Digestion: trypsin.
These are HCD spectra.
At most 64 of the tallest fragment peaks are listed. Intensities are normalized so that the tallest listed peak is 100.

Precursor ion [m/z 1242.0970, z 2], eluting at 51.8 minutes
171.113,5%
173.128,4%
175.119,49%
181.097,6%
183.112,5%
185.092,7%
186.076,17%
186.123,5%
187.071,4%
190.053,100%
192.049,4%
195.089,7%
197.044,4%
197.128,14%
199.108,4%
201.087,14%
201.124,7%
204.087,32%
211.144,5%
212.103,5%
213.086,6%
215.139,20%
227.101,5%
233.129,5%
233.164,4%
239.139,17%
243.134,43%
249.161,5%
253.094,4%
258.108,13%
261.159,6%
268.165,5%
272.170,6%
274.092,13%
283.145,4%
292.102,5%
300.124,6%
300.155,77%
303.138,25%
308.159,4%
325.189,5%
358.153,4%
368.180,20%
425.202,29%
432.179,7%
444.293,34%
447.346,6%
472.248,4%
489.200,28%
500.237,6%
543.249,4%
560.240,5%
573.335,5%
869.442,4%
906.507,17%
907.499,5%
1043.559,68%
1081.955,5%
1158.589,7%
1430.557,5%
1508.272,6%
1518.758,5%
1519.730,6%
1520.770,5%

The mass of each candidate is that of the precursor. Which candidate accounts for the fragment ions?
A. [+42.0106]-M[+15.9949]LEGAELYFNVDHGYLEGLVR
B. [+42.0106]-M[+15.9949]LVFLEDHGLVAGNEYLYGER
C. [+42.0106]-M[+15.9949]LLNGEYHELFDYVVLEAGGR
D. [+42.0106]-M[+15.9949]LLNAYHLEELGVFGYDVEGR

A. The counts of b and y ions that match are 12 for A, 3 for B, 3 for C and 3 for D.

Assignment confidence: firm
Peak assignments:
175.119 y1+ +R
444.293 y4+ +GLV
573.335 y5+ +E
906.507 y8+ +GYL
1043.559 y9+ +H
1158.589 y10+ +D
1518.758 y13+ +FNV
190.053 b1+ +[+42.0106]-M[+15.9949]
303.138 b2+ +L
432.179 b3+ +E
489.200 b4+ +G
560.240 b5+ +A
239.139 b2-CH4SO+
368.180 b3-CH4SO+
425.202 b4-CH4SO+
171.113 int(GL)
187.071 int(EG)
195.089 int(HG)
201.087 int(AE)
215.139 int(LE-CO)
243.134 int(LE)
253.094 int(DH)
258.108 int(EGA)
300.155 int(LEG)
358.153 int(HGY)